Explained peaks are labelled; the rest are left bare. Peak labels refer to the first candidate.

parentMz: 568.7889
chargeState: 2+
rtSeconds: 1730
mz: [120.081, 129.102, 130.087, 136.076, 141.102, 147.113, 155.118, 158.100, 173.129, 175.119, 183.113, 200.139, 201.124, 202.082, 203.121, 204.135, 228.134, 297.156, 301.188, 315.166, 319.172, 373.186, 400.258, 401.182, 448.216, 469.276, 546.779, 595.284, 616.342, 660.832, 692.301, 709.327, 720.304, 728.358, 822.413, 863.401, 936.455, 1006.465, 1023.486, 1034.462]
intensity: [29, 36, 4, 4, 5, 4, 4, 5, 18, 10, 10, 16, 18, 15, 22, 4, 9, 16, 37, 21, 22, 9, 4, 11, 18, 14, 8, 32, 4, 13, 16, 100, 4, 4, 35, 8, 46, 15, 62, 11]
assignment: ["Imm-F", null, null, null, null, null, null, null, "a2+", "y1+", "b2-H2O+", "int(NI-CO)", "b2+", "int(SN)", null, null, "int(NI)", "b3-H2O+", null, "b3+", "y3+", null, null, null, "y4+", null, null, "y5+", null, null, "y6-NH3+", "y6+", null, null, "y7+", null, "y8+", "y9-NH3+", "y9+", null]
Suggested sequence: ISNINFEGSR
Conf.: 0.99
Mods: none
Calculated monoisotopic mass: 1135.5622 Da
Mass error: +0.9 ppm
Backbone bonds with an ion: 8 of 9
Protein's organism: Homo sapiens
Precursor neutral mass: 1135.563 Da
Residues the ladder does not order: G8-S9

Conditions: The sample is from Homo sapiens. For digestion, trypsin was used. The data were collected using HCD fragmentation.